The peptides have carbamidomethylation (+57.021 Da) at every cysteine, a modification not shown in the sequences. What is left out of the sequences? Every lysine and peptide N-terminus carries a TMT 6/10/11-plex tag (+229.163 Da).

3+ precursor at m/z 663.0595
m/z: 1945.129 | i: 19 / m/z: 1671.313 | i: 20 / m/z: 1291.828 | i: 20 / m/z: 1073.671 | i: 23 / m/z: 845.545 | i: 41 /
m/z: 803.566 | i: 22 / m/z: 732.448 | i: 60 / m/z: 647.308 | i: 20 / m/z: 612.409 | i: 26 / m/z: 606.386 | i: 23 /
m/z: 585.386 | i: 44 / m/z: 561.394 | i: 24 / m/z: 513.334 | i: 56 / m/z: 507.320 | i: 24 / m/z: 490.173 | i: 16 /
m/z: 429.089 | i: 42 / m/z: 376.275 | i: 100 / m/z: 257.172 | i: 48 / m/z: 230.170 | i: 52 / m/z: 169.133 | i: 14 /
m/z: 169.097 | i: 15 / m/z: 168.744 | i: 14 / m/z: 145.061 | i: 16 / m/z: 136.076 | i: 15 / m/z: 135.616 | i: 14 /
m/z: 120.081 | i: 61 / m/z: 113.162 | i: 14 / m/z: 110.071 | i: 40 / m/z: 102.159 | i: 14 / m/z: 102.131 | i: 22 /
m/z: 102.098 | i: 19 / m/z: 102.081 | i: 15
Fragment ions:
y1: 376.28
y2: 513.33
y2^2: 257.17
y3: 612.41
b3: 585.39
b4: 732.45
b5: 845.55
int(SG): 145.06
imm(H): 110.07
imm(F): 120.08
whole tag: 230.17
Best match: ELLFLLDSSGAVHK
Est. probability: 0.90
Molecular formula: C86[13C]8H153N19[15N]2O25
Cleavages seen: 6 of 13
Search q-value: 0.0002
Precursor neutral mass: 1986.157 Da
Order not fixed by the main ion series: E1-L3, L6-A11

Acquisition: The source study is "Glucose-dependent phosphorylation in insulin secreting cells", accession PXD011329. Species of origin: Rattus norvegicus. Conditions of this sample: strain: INS-1E; material: cell lysate; medium: Krebs-Ringer bicarbonate HEPES buffer; multiplexed conditions: high glucose 16.7 mM and low glucose 2.5 mM at 5, 30 and 60 min. Enzyme: trypsin. The peptides were measured on LTQ Orbitrap Elite.